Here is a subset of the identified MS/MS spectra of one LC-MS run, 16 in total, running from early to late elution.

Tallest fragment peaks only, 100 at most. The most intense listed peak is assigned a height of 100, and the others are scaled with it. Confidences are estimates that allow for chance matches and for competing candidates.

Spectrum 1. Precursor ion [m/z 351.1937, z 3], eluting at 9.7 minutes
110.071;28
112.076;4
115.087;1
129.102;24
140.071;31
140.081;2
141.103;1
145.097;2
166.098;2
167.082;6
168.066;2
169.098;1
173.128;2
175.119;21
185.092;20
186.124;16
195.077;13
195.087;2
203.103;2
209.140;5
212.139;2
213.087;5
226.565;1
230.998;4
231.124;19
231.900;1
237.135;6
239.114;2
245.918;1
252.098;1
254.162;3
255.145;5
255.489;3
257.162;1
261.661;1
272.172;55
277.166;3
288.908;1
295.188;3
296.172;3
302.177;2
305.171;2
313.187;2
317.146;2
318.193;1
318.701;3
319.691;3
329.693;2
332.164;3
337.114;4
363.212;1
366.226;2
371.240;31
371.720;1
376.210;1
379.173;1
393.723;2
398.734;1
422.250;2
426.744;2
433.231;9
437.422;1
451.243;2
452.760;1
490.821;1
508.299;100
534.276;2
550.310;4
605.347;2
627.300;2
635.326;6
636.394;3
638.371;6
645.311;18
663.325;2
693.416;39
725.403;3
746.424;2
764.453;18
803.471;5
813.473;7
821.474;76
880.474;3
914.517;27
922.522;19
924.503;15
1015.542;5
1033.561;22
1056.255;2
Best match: ETGAGKHVPR
Conf.: 99%
Observed mass: 1050.559 Da | Residues the ladder does not order: none
Matched peaks:
  110.071 H immonium
  175.119 y1
  186.124 y3^2
  203.103 a2
  209.140 int(HV-CO)
  213.087 b2-H2O
  237.135 int(HV)
  254.162 y2-H2O
  255.145 y2-NH3
  255.489 y7^3
  257.162 int(AGK)
  272.172 y2
  318.701 y5^2
  332.164 b7-H2O^2
  371.240 y3
  422.250 int(GKHV)
  452.760 y9-H2O^2
  508.299 y4
  636.394 y5
  663.325 b7-H2O
  693.416 y6
  764.453 y7
  821.474 y8
  922.522 y9

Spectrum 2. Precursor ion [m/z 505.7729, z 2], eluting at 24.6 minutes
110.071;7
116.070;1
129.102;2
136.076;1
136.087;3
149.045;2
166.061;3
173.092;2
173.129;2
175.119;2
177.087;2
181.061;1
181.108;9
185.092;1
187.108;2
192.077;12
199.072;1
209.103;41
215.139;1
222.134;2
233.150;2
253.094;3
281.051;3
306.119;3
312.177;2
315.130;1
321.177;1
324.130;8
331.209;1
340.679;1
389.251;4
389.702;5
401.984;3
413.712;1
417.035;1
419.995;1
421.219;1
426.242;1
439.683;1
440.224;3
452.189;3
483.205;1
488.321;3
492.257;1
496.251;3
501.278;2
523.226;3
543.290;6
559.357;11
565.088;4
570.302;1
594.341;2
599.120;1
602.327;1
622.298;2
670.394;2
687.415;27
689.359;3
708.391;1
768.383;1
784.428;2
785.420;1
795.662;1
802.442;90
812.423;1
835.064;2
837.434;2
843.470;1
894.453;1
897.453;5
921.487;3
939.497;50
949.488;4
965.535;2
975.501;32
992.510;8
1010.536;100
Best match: AHDQAVRTL
Conf.: 99%
Protein: General transcription factor 3C polypeptide 2 (GTF3C2, Q8WUA4) | Observed mass: 1009.531 Da | Residues the ladder does not order: none
Matched peaks:
  110.071 H immonium
  181.108 a2
  209.103 b2
  215.139 y2-H2O
  233.150 y2
  253.094 int(HD)
  306.119 b3-H2O
  315.130 int(DQA)
  324.130 b3
  389.251 y3
  389.702 b7^2
  440.224 b8^2
  452.189 b4
  488.321 y4
  523.226 b5
  559.357 y5
  622.298 b6
  670.394 y6-NH3
  687.415 y6
  784.428 y7-H2O
  785.420 y7-NH3
  802.442 y7
  921.487 y8-H2O
  939.497 y8
  1010.536 prec

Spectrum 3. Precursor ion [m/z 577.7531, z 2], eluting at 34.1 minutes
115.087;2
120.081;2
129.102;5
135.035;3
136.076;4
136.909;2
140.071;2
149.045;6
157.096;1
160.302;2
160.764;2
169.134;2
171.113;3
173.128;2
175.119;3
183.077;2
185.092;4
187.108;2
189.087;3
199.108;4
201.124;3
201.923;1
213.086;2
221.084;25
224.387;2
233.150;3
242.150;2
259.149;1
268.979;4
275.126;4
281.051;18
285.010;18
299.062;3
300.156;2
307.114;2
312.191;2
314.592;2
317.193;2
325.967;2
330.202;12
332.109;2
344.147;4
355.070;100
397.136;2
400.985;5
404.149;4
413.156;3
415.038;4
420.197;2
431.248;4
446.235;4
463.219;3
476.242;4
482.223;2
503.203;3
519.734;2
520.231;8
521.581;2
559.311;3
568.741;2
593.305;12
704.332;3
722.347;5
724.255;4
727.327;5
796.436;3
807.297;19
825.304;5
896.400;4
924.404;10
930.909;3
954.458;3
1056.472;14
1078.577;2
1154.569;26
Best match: ETSDEFEAAR
Conf.: 90%
Protein: Structural maintenance of chromosomes protein 1A (SMC1A, Q14683) | Observed mass: 1153.492 Da | Residues the ladder does not order: E1-T2, S3-D4
Matched peaks:
  120.081 F immonium
  175.119 y1
  213.086 b2-H2O
  317.193 y3
  446.235 y4
  568.741 prec-H2O^2
  593.305 y5
  704.332 y6-H2O
  722.347 y6
  924.404 y8

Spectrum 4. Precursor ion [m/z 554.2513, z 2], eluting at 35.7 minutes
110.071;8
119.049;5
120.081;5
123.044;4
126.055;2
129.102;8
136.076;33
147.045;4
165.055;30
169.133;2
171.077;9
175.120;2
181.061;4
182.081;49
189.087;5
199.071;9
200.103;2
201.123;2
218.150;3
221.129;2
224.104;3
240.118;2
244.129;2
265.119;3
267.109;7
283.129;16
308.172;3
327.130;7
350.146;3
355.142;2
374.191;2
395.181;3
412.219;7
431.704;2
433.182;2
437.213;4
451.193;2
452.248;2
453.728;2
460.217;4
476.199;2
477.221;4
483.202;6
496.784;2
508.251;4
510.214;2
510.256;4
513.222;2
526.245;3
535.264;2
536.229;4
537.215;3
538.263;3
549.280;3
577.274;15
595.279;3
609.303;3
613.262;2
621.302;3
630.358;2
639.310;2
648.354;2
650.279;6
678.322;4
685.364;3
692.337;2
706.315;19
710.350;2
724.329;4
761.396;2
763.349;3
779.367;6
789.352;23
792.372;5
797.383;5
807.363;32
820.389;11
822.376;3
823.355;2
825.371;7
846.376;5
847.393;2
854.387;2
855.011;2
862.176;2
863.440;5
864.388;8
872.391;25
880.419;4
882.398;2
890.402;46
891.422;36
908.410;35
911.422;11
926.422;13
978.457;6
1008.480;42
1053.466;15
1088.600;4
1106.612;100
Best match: ESAGIHETTY
Conf.: 99%
Observed mass: 1106.488 Da | Residues the ladder does not order: G4-I5
Matched peaks:
  110.071 H immonium
  136.076 Y immonium
  182.081 y1
  189.087 a2
  199.071 b2-H2O
  265.119 y2-H2O
  283.129 y2
  308.172 int(GIH)
  327.130 b4-H2O
  437.213 y8-H2O^2
  513.222 y4
  577.274 b6-H2O
  595.279 b6
  650.279 y5
  706.315 b7-H2O
  724.329 b7
  797.383 a8
  807.363 b8-H2O
  820.389 y7
  825.371 b8
  891.422 y8
  908.410 b9-H2O
  926.422 b9
  978.457 y9

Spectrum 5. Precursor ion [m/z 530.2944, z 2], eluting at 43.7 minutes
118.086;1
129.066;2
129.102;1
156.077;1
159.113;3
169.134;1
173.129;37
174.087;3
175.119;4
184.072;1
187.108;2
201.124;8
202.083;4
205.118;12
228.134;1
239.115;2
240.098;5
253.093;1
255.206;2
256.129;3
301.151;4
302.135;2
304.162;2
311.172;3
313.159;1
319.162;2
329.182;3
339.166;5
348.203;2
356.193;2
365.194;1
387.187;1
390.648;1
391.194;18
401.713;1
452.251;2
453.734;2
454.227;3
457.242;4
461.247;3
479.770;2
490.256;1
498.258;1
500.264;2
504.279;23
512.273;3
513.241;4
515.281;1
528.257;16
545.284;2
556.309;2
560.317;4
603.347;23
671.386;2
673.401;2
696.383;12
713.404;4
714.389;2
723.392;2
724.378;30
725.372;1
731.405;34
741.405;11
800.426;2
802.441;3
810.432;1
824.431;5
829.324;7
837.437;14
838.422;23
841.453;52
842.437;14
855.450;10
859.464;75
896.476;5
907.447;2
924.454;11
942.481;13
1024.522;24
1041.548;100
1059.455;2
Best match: TVQQVISER
Conf.: 99%
Protein: Collagen alpha-3(VI) chain (COL6A3, P12111) | Observed mass: 1058.574 Da | Residues the ladder does not order: none
Matched peaks:
  173.129 a2
  175.119 y1
  201.124 b2
  228.134 int(VQ)
  304.162 y2
  311.172 b3-H2O
  329.182 b3
  356.193 int(VQQ)
  391.194 y3
  457.242 b4
  479.770 y8^2
  504.279 y4
  556.309 b5
  603.347 y5
  731.405 y6
  841.453 y7-H2O
  842.437 y7-NH3
  859.464 y7

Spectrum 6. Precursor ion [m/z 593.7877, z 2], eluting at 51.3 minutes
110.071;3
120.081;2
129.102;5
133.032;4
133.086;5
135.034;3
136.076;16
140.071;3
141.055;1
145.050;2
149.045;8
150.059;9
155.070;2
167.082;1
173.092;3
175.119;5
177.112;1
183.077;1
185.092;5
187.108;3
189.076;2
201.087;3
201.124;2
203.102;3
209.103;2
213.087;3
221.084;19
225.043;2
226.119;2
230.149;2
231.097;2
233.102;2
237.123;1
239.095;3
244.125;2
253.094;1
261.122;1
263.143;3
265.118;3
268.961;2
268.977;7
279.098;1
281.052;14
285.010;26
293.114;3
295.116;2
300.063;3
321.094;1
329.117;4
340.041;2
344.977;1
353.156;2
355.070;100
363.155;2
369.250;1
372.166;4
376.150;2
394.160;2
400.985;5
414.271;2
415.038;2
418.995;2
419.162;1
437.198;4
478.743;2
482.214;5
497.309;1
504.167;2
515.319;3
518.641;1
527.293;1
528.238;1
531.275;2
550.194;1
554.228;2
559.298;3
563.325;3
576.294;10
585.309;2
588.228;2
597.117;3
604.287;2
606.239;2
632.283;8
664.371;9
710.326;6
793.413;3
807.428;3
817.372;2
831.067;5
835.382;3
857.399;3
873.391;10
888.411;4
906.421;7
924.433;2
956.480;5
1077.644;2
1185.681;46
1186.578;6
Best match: ETYETKTALM
Conf.: 99%
Protein: SUN domain-containing protein 1 (SUN1, O94901) | Observed mass: 1185.561 Da | Residues the ladder does not order: E1-T2, K6-A8
Matched peaks:
  136.076 Y immonium
  150.059 y1
  203.102 a2
  213.087 b2-H2O
  231.097 b2
  263.143 y2
  376.150 b3-H2O
  394.160 b3
  478.743 y8^2
  563.325 y5
  606.239 b5-H2O
  664.371 y6
  793.413 y7
  835.382 b7-H2O
  906.421 b8-H2O
  924.433 b8
  956.480 y8
Another precursor seems to contribute: HAYPYPQM[+15.9949]Y (2+, m/z 593.26): b2 209.103, y2 329.117, b3 372.166, y4 554.228, b5 632.283, b7 857.399

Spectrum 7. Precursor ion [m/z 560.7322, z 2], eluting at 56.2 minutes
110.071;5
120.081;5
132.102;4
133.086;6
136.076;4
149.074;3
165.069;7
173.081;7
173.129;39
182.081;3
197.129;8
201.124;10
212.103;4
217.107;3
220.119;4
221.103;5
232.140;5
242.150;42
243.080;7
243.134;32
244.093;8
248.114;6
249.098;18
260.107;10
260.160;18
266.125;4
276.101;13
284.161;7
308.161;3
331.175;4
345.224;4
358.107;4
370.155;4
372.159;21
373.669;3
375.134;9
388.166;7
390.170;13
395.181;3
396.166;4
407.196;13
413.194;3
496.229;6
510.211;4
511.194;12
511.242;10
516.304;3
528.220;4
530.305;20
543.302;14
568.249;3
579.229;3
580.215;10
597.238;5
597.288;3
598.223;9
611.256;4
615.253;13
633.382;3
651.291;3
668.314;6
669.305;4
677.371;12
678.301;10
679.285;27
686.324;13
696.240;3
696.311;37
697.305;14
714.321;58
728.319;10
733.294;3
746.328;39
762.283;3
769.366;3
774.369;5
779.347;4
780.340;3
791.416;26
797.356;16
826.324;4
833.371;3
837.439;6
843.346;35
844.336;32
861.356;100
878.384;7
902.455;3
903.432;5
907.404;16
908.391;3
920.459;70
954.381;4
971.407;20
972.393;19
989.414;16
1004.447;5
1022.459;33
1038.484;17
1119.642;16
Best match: MQDPNFHTM
Conf.: 99%
Protein: Nuclear receptor coactivator 2 (NCOA2, Q15596) | Observed mass: 1119.450 Da | Residues the ladder does not order: P4-F6, H7-T8
Matched peaks:
  110.071 H immonium
  120.081 F immonium
  243.080 b2-NH3
  260.107 b2
  358.107 b3-NH3
  370.155 y3-H2O
  373.669 y6^2
  375.134 b3
  388.166 y3
  496.229 int(PNFH)
  728.319 y6-H2O
  733.294 b6
  746.328 y6
  843.346 y7-H2O
  844.336 y7-NH3
  861.356 y7
  954.381 b8-NH3
  971.407 b8
  972.393 y8-NH3
  989.414 y8
Another precursor seems to contribute: QHFDSVM[+15.9949]QL (2+, m/z 560.76): y1 132.102, y2 260.160, b2 266.125, y3 407.196, b3 413.194, b4 528.220, b5 615.253, b6 714.321

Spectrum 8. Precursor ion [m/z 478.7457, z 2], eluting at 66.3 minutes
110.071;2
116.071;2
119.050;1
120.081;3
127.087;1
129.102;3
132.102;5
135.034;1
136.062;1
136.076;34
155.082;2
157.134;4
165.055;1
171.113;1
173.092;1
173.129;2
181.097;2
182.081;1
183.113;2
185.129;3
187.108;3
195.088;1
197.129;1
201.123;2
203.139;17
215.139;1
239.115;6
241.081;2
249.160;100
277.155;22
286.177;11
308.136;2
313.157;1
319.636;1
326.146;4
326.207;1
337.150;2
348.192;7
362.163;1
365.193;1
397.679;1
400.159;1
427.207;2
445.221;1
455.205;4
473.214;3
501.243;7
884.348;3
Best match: THSFPTPGL
Conf.: 85%
Protein: Polycystin-1 (PKD1, P98161) | Observed mass: 955.477 Da | Residues the ladder does not order: T1-H2, P5-T6, P7-G8
Matched peaks:
  110.071 H immonium
  120.081 F immonium
  132.102 y1
  171.113 y2-H2O
  239.115 b2
  286.177 y3
  308.136 b3-H2O
  326.146 b3
  445.221 a4
  455.205 b4-H2O
  473.214 b4

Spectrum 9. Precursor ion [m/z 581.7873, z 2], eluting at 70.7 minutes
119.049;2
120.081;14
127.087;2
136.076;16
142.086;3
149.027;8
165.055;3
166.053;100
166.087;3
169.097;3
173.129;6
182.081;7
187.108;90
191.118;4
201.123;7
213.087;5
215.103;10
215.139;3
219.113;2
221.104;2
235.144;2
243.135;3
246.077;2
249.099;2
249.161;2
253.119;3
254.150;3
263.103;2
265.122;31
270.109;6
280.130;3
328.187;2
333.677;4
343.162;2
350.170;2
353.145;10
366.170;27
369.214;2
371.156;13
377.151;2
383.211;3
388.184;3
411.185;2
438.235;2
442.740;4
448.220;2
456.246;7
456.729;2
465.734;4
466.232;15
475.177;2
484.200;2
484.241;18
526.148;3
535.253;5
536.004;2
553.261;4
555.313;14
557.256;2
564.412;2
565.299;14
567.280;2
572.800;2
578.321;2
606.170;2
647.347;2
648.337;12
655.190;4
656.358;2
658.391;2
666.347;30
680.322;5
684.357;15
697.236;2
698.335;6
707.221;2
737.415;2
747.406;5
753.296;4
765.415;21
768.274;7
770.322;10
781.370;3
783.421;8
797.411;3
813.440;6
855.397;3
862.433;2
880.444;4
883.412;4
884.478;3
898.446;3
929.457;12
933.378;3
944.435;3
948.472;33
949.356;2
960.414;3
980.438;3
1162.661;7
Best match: DVPDGTLVTVM[+15.9949]
Conf.: 99%
Protein: Runt-related transcription factor 1 (RUNX1, Q01196) | Observed mass: 1161.560 Da | Residues the ladder does not order: D1-V2, P3-G5
Matched peaks:
  166.053 y1
  187.108 a2
  201.123 y2-CH4SO
  213.087 int(PD)
  215.103 b2
  215.139 int(TL)
  265.122 y2
  270.109 int(PDG)
  366.170 y3
  371.156 int(PDGT)
  484.200 b5
  484.241 int(PDGTL)
  578.321 y5
  680.322 b7-H2O
  698.335 b7
  797.411 b8
  880.444 b9-H2O
  884.478 y9-CH4SO
  898.446 b9
  948.472 y9

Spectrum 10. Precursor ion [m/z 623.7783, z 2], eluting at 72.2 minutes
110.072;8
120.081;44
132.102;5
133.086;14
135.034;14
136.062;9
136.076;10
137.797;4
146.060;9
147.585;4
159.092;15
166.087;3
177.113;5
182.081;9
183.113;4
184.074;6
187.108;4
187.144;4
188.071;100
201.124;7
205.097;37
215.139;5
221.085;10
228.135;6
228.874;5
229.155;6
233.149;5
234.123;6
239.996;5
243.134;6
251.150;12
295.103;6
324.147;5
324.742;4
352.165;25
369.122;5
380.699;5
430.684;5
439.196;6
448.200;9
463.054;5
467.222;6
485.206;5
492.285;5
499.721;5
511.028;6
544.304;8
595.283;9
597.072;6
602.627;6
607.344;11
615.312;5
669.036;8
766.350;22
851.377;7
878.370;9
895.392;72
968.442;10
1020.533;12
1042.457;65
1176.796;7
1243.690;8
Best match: LHSEQGNEFW
Conf.: 99%
Protein: Calpain-8 (CAPN8, A6NHC0) | Observed mass: 1245.542 Da | Residues the ladder does not order: L1-H2, S3-E4, G6-N7
Matched peaks:
  110.072 H immonium
  120.081 F immonium
  159.092 W immonium
  205.097 y1
  251.150 b2
  352.165 y2
  439.196 b8-H2O^2
  448.200 b8^2
  467.222 b4
  595.283 b5
  766.350 b7
  878.370 b8-NH3
  895.392 b8
  1042.457 b9

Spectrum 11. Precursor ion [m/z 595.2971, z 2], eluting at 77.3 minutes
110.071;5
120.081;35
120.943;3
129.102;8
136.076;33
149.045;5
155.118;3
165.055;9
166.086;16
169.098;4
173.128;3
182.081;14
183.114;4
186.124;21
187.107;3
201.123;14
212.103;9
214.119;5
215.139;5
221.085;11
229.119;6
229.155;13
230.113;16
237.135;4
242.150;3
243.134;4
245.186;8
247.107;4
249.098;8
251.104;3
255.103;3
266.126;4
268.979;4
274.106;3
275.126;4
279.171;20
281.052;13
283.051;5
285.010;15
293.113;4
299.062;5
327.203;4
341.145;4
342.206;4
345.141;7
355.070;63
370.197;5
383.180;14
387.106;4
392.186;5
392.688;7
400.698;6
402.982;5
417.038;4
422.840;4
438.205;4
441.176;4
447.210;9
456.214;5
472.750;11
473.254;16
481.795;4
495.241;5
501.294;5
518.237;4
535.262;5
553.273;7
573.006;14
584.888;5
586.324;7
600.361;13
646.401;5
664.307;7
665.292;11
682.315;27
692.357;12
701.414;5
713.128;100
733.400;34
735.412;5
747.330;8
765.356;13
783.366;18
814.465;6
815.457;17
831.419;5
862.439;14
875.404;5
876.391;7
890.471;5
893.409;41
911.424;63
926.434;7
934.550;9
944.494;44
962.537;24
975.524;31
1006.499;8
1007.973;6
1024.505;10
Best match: QHSSLETQLF
Conf.: 99%
Protein: Band 3 anion transport protein (SLC4A1, P02730) | Observed mass: 1188.580 Da | Residues the ladder does not order: Q1-H2, S3-L5
Matched peaks:
  110.071 H immonium
  120.081 F immonium
  166.086 y1
  249.098 b2-NH3
  266.126 b2
  279.171 y2
  383.180 b7-H2O^2
  392.186 b7^2
  447.210 b8-H2O^2
  456.214 b8^2
  535.262 b5-H2O
  553.273 b5
  664.307 b6-H2O
  665.292 b6-NH3
  682.315 b6
  765.356 b7-H2O
  783.366 b7
  893.409 b8-H2O
  911.424 b8
  1006.499 b9-H2O
  1024.505 b9
Another precursor seems to contribute: HHLLVTNELL (2+, m/z 594.84): y2 245.186, b2 275.126, b4 501.294, b5 600.361, b6 701.414, b7 815.457, b8 944.494

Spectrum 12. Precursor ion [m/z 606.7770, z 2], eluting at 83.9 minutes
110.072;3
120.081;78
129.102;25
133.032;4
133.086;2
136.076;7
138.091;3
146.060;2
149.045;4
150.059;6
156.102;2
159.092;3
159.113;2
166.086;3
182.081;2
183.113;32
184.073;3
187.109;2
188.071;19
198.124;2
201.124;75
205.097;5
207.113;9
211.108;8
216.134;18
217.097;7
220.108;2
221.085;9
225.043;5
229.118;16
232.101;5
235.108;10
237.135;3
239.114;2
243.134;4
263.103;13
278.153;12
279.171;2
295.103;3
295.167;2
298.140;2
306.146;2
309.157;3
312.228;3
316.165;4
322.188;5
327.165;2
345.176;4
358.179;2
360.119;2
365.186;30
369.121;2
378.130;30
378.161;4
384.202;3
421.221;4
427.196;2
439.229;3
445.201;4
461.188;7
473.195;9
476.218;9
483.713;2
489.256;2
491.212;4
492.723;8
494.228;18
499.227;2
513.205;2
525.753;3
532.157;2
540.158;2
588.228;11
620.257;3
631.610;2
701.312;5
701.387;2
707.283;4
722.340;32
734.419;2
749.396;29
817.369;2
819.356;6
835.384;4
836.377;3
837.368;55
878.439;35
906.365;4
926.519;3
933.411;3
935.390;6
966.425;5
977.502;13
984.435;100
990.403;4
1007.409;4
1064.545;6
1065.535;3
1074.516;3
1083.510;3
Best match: EVFDDLESKM
Conf.: 99%
Protein: Protein FAM118B (FAM118B, Q9BPY3) | Observed mass: 1211.539 Da | Residues the ladder does not order: D5-L6
Matched peaks:
  120.081 F immonium
  150.059 y1
  198.124 int(SK-H2O)
  201.124 a2
  211.108 b2-H2O
  216.134 int(SK)
  229.118 b2
  235.108 int(FD-CO)
  243.134 int(LE)
  263.103 int(FD)
  278.153 y2
  327.165 int(ESK-H2O)
  345.176 int(ESK)
  358.179 b3-H2O
  365.186 y3
  378.130 int(FDD)
  476.218 y4-H2O
  483.713 y8-H2O^2
  491.212 b4
  492.723 y8^2
  494.228 y4
  588.228 b5-H2O
  701.312 b6-H2O
  722.340 y6
  819.356 y7-H2O
  837.368 y7
  966.425 y8-H2O
  984.435 y8
  1083.510 y9
Another precursor seems to contribute: VHFDYDETW (2+, m/z 606.25): y1 205.097, b2 237.135, y2 306.146, b3 384.202, b4 499.227, b7 906.365, b8 1007.409

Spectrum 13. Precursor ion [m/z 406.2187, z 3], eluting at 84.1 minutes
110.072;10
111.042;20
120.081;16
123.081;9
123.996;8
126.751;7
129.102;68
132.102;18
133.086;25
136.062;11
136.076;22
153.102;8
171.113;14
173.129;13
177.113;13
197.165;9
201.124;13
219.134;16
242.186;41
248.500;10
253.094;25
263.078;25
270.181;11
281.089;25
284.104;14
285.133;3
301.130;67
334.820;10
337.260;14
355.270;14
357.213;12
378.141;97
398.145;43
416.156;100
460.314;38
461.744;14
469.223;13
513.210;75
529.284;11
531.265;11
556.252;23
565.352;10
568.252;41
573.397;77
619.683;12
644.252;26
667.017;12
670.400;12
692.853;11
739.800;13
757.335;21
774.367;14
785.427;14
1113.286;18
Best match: YHDPMLKLSI
Conf.: 99%
Observed mass: 1215.634 Da | Residues the ladder does not order: Y1-H2, K7-L8
Matched peaks:
  110.072 H immonium
  132.102 y1
  136.076 Y immonium
  201.124 y2-H2O
  219.134 y2
  242.186 int(LK)
  253.094 int(HD)
  301.130 b2
  355.270 int(LKL)
  398.145 b3-H2O
  416.156 b3
  460.314 y4
  513.210 b4
  573.397 y5
  644.252 b5
  670.400 int(PMLKLS)
  757.335 b6

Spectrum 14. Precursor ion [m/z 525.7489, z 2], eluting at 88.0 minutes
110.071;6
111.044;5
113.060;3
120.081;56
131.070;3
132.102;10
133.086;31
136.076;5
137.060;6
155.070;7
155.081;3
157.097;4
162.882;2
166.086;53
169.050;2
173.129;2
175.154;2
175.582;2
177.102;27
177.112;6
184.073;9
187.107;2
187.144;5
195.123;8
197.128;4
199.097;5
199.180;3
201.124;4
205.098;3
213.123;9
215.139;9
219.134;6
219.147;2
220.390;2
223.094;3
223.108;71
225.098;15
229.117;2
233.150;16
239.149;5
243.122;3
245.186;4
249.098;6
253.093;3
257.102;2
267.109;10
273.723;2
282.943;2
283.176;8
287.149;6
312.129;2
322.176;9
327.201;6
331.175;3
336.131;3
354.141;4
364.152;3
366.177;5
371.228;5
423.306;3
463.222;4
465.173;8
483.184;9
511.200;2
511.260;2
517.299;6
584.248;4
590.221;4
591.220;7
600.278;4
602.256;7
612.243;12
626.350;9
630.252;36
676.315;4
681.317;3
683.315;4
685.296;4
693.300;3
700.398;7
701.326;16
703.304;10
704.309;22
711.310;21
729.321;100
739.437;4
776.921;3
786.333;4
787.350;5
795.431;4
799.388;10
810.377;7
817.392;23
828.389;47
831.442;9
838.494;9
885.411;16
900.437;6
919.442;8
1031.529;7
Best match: EHSEFVVGF
Conf.: 99%
Protein: Uridine 5'-monophosphate synthase (UMPS, P11172) | Observed mass: 1049.483 Da | Residues the ladder does not order: E1-H2
Matched peaks:
  110.071 H immonium
  120.081 F immonium
  157.097 int(VG)
  166.086 y1
  205.098 y2-H2O
  223.108 y2
  225.098 int(HS)
  249.098 b2-H2O
  267.109 b2
  322.176 y3
  336.131 b3-H2O
  354.141 b3
  364.152 int(SEF)
  463.222 int(SEFV)
  465.173 b4-H2O
  483.184 b4
  602.256 a5
  612.243 b5-H2O
  630.252 b5
  701.326 a6
  711.310 b6-H2O
  729.321 b6
  810.377 b7-H2O
  828.389 b7
  885.411 b8

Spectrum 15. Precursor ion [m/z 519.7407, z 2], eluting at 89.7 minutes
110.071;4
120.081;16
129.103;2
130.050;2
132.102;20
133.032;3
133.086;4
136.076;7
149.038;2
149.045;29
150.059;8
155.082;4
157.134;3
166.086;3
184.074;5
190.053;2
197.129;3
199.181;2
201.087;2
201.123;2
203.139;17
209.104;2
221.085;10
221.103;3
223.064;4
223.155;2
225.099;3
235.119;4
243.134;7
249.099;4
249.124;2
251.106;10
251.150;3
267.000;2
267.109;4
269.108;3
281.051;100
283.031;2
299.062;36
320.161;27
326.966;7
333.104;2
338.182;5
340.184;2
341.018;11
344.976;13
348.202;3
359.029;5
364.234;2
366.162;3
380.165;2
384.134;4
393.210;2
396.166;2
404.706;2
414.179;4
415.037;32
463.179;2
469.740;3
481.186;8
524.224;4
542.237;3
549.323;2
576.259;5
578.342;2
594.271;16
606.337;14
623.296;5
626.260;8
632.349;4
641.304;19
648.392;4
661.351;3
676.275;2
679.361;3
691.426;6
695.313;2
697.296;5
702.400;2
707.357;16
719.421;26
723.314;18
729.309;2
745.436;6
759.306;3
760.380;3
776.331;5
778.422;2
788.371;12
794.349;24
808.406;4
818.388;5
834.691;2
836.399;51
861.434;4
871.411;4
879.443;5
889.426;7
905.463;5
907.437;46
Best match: EHFAGVFTM
Conf.: 90%
Protein: Transformation/transcription domain-associated protein (TRRAP, Q9Y4A5) | Observed mass: 1037.467 Da | Residues the ladder does not order: E1-H2, A4-G5
Matched peaks:
  110.071 H immonium
  120.081 F immonium
  150.059 y1
  249.099 b2-H2O
  251.106 y2
  267.109 b2
  380.165 y3-H2O
  396.166 b3-H2O
  414.179 b3
  524.224 b5-H2O
  542.237 b5
  623.296 b6-H2O
  641.304 b6
  760.380 a7
  788.371 b7
  871.411 b8-H2O
  889.426 b8

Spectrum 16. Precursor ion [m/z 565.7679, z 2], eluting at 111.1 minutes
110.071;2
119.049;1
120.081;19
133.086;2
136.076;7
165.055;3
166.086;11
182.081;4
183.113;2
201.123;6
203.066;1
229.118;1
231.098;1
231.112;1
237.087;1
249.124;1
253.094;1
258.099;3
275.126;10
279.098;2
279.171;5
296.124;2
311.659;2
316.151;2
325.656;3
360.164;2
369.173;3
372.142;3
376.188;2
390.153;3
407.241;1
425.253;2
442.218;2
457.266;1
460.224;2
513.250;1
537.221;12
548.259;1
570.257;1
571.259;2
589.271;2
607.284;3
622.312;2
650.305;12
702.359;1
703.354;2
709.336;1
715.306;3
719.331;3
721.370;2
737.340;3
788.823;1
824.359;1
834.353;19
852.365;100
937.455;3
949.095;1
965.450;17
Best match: HHDFLSDLF
Conf.: 99%
Protein: CCAAT/enhancer-binding protein beta (CEBPB, P17676) | Observed mass: 1129.521 Da | Residues the ladder does not order: none
Matched peaks:
  110.071 H immonium
  120.081 F immonium
  166.086 y1
  183.113 int(LS-H2O)
  201.123 int(LS)
  203.066 int(SD)
  229.118 int(DL)
  253.094 int(HD)
  275.126 b2
  279.171 y2
  316.151 int(LSD)
  325.656 b5^2
  360.164 b6-H2O^2
  369.173 b6^2
  372.142 b3-H2O
  376.188 y3-H2O
  390.153 b3
  513.250 int(HDFL)
  537.221 b4
  622.312 a5
  650.305 b5
  719.331 b6-H2O
  737.340 b6
  834.353 b7-H2O
  852.365 b7
  937.455 a8
  965.450 b8

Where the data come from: Biological source: Homo sapiens. Sample conditions: material: primary tumor tissue (colon); clinical group: colorectal adenocarcinoma; extract: HLA class I peptides (W6/32 immunoprecipitation). Proteolytic digestion was not part of the sample preparation. Data were collected on Orbitrap Ascend.